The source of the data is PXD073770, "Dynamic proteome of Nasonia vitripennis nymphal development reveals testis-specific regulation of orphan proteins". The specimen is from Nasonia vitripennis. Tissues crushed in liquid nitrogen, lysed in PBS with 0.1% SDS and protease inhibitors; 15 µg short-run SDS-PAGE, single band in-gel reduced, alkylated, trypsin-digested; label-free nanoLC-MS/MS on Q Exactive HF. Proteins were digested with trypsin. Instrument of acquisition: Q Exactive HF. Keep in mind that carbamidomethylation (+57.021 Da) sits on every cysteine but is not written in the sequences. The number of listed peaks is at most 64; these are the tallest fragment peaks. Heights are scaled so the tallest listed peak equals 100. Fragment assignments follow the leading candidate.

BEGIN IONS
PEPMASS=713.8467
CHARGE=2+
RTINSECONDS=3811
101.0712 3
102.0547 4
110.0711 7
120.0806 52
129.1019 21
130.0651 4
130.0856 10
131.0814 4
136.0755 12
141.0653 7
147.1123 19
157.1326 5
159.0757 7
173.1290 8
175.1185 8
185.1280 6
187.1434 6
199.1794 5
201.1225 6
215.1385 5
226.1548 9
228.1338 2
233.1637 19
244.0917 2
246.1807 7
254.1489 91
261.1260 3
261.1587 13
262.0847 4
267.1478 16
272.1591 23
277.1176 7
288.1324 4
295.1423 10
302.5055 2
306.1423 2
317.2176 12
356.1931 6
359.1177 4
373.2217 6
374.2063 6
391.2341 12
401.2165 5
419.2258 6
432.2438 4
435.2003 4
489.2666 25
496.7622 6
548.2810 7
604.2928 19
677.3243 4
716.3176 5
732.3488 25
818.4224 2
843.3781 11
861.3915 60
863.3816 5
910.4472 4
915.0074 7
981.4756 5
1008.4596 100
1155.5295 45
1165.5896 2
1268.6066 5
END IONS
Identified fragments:
y1 +K: 147.1123
y2 +V: 246.1807
y3 +A: 317.2176
y4 +D: 432.2438
y5 +G: 489.2666
y6 +D: 604.2928
y7 +Q: 732.3488
y8 +E: 861.3915
y9 +F: 1008.4596
y10 +F: 1155.5295
y11 +L: 1268.6066
b2 +GT: 159.0757
b3 +L: 272.1591
b4 +F: 419.2258
y1-H2O: 129.1019
y1-NH3: 130.0856
y8-H2O: 843.3781
b2-H2O: 141.0653
b3-H2O: 254.1489
b4-H2O: 401.2165
b5-H2O: 548.2810
b6-H2O: 677.3243
a2: 131.0814
a4: 391.2341
int(TL-CO): 187.1434
int(TL): 215.1385
int(LF-CO): 233.1637
int(QD): 244.0917
int(LF): 261.1587
int(FF-CO): 267.1478
int(FE): 277.1176
int(FF): 295.1423
int(DGDA): 359.1177
imm Q: 101.0712
imm E: 102.0547
imm F: 120.0806
Peptide: GTLFFEQDGDAVK
Estimated probability: 99%
Alternatives: none
Chemical formula: C64H95N15O22 | Calculated mass: 1425.6776 Da | Matched intensity: 82% | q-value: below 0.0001 | Source protein: Superoxide dismutase [Cu-Zn] (100116946, A0A7M7GD77) | Protein positions: 14-26 | Species: Nasonia vitripennis | Precursor neutral mass: 1425.679 Da | Order not fixed by the main ion series: G1-T2